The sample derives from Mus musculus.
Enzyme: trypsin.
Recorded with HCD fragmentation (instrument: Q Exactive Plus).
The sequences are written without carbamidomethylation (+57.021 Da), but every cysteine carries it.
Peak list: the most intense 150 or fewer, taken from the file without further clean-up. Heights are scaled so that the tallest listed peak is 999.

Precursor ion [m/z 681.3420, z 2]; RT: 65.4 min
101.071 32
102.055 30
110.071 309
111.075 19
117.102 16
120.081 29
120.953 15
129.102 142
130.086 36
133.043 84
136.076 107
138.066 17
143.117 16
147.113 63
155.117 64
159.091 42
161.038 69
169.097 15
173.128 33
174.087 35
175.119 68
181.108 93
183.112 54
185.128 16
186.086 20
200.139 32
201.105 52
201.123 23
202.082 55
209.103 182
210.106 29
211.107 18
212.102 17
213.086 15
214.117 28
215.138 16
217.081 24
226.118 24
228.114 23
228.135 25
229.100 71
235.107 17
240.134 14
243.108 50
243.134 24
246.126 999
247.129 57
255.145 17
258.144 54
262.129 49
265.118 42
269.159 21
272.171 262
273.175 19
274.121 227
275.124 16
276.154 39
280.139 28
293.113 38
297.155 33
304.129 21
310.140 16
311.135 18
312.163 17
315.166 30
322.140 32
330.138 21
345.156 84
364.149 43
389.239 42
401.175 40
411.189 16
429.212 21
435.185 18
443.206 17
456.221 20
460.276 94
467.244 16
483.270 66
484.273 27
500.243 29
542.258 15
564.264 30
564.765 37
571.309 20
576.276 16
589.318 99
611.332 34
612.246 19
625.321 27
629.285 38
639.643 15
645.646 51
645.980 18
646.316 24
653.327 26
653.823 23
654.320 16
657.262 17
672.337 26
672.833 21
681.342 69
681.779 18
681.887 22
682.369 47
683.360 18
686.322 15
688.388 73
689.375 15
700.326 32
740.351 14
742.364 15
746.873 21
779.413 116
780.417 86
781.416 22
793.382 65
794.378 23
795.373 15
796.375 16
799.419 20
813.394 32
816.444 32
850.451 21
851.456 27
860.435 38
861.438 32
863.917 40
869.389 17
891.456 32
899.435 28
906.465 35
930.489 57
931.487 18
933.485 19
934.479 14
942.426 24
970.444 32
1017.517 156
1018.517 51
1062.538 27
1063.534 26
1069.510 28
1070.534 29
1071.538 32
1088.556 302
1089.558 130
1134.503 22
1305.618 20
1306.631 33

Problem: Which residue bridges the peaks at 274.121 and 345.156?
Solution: Between the peaks lies a gap of 71.035, matching alanine (A), for which the residue mass is 71.037.

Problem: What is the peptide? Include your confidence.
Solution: CIASNQVEALEK, high, 99%

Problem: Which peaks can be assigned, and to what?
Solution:
m/z 147.113: y1+
m/z 276.154: y2+
m/z 389.239: y3+
m/z 460.276: y4+
m/z 589.318: y5+
m/z 688.388: y6+
m/z 816.444: y7+
m/z 930.489: y8+
m/z 1017.517: y9+
m/z 1088.556: y10+
m/z 274.121: b2+
m/z 345.156: b3+
m/z 129.102: y1-H2O+
m/z 130.086: y1-NH3+
m/z 258.144: y2-H2O+
m/z 571.309: y5-H2O+
m/z 799.419: y7-NH3+
m/z 1071.538: y10-NH3+
m/z 657.262: b6-NH3+
m/z 133.043: a1+
m/z 246.126: a2+
m/z 672.337: prec-H2O++
m/z 681.342: prec++
m/z 174.087: internal SN-CO
m/z 185.128: internal IA
m/z 200.139: internal QV-CO
m/z 202.082: internal SN
m/z 215.138: internal LE-CO
m/z 228.135: internal QV
m/z 243.108: internal NQ
m/z 243.134: internal LE
m/z 330.138: internal SNQ
m/z 401.175: internal ASNQ
m/z 429.212: internal SNQV
m/z 101.071: immonium Q
m/z 102.055: immonium E
m/z 247.129: a2+ isotope
m/z 275.124: b2+ isotope
m/z 672.833: prec-H2O++ isotope
m/z 931.487: y8+ isotope
m/z 1018.517: y9+ isotope
m/z 1089.558: y10+ isotope

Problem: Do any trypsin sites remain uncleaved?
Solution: No missed cleavages.

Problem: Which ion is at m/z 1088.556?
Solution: m/z 1088.556 is assigned as y10+, that is, the last 10 residues (ASNQVEALEK), charge 1+.

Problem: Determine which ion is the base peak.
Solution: m/z 246.126 is a2+: the first 2 residues (CI), charge 1+, minus CO.